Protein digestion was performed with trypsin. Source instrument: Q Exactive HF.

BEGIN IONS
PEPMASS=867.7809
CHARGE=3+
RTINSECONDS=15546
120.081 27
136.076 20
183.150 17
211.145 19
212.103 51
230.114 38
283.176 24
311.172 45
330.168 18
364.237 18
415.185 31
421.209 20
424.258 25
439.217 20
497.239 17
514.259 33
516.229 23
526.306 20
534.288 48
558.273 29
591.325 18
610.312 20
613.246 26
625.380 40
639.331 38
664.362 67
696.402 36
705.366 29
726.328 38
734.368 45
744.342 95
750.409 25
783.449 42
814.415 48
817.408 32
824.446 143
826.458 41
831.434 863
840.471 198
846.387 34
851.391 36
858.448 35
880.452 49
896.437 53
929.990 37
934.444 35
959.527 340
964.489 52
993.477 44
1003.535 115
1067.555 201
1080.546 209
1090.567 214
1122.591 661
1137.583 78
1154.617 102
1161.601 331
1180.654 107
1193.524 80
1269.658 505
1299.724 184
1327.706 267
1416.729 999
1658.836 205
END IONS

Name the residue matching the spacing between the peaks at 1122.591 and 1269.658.
The residue mass of phenylalanine (F) is 147.068, which matches the gap of 147.067.

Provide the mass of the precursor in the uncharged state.
That works out to 2600.321 Da: (m/z − 1.00728) × 3.

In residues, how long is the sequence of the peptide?
Its length is 23 residues.

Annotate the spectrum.
y7 831.434, y8 +K 959.527, y9 +Y 1122.591, y10 +F 1269.658, y11 +F 1416.729, y14++ +TEI 880.452, y15++ +V 929.990, b3 +GAT 230.114, b3-H2O 212.103, b4-H2O 311.172, b5-H2O 424.258, int VTE 330.168, int LDAD 415.185, immonium F 120.081, immonium Y 136.076

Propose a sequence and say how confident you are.
GATVLDADVTEIFFYKPTTQQTR, near certain, 99%

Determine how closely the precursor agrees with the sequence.
The calculated m/z comes out at 867.7780, for an error of +3.3 ppm.

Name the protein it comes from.
Putative activating signal cointegrator 1 complex subunit 3 family 1 ASCC3L1 (BN1205_063760, A0A125YK31, Toxoplasma gondii), residues 87 to 109.